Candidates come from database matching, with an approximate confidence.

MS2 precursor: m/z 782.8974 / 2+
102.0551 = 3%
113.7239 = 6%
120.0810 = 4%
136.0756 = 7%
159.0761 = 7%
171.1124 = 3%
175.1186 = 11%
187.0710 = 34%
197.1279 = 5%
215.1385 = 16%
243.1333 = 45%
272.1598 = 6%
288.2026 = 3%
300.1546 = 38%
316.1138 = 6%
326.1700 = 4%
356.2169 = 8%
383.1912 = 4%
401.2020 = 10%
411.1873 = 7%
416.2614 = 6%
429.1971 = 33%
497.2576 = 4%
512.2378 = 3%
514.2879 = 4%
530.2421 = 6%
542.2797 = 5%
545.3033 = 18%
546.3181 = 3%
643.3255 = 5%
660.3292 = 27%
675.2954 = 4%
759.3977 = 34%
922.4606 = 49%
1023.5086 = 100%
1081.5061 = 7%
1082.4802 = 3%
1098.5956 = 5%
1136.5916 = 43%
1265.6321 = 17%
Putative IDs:
1) GELEITYVDEQLR | confident, 99%
Elemental formula: C68H109N17O25 | Calculated mass: 1563.7781 Da | Mass error: +1.4 ppm | Matched intensity: 90% | Backbone bonds with an ion: 11 of 12 | Species: Marchantia polymorpha | Measured neutral mass: 1563.780 Da | Residues whose order the peaks leave open: G1-E2
Peak assignments:
ion	m/z
imm(E)	102.0551
imm(Y)	136.0756
a2	159.0761
y1	175.1186
b2	187.0710
int. IT-H2O	197.1279
int. IT	215.1385
int. EL	243.1333
a3	272.1598
y2	288.2026
b3	300.1546
int. LEI	356.2169
a4	401.2020
b4-H2O	411.1873
y3	416.2614
b4	429.1971
a5	514.2879
b5	542.2797
y4	545.3033
b6	643.3255
y5	660.3292
y6	759.3977
y7	922.4606
y8	1023.5086
y9	1136.5916
y10	1265.6321

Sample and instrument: The sample derives from Marchantia polymorpha. Experimental condition: run type: fraction series; material: thallus with rhizoids; pooled conditions: Tak-1, Tak-2, Mpfer-1, Mpmri-1; extract: strong cation exchange fractionation; fraction: SCX fraction 6. Protein cleavage by trypsin. Measured on Q Exactive Plus (HCD).